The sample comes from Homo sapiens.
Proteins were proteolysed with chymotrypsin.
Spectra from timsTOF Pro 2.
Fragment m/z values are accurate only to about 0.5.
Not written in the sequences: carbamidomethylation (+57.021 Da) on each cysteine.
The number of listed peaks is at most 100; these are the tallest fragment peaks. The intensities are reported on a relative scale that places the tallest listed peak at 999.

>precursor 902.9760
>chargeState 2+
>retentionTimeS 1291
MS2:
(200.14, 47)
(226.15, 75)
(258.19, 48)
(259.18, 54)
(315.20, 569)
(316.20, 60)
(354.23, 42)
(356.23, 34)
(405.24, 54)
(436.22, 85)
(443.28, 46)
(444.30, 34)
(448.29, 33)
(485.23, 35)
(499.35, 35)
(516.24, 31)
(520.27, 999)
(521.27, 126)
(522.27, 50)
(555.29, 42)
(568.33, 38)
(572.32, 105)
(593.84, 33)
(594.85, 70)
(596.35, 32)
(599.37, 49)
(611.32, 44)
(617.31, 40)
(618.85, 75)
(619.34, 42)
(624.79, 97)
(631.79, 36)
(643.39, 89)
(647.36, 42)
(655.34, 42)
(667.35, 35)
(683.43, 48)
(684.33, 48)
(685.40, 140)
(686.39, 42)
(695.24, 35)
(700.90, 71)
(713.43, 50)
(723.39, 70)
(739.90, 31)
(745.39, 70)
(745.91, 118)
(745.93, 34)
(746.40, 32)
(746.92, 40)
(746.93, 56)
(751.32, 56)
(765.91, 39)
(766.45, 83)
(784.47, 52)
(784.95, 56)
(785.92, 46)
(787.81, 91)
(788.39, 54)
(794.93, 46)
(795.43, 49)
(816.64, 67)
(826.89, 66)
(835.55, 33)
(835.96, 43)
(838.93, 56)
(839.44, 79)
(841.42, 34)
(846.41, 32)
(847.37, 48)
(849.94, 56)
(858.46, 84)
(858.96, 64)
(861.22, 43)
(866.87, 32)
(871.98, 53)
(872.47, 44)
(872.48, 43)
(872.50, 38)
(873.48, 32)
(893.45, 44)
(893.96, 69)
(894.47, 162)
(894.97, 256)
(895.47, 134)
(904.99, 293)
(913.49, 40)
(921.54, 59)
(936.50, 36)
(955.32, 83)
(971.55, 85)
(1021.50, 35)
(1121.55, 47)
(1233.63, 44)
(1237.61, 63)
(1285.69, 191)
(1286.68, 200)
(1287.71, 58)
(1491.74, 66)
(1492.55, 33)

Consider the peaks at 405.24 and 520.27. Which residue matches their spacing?
A residue mass of 115.03, that of aspartate (D), matches the observed gap of 115.03.

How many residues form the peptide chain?
It has 15 residues.

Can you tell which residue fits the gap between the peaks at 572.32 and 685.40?
Measured gap 113.08 versus residue mass 113.08: a match to leucine or isoleucine (L/I).

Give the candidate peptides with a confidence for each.
1. KFEDPKFEVIEKPQA [very high, 99%]

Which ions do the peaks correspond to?
mz,ion
200.14,y2-H2O
258.19,b2-H2O
259.18,b2-NH3
315.20,y3
405.24,b3
443.28,y4
520.27,b4
521.27,b4 isotope
555.29,y5-NH3
572.32,y5
594.85,y10++
599.37,b5-H2O
617.31,b5
643.39,y11++
667.35,y6-H2O
685.40,y6
686.39,y6 isotope
700.90,y12++
745.39,b6
745.91,b12++
766.45,y7-H2O
784.47,y7
838.93,y14++
858.46,b14++
913.49,y8
1021.50,b8
1233.63,b10
1285.69,y11

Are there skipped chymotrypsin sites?
Cleavage did not occur after F2 and F7; the total is 2.

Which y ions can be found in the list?
y3, y4, y5, y6, y7, y8, y10, y11, y12 and y14.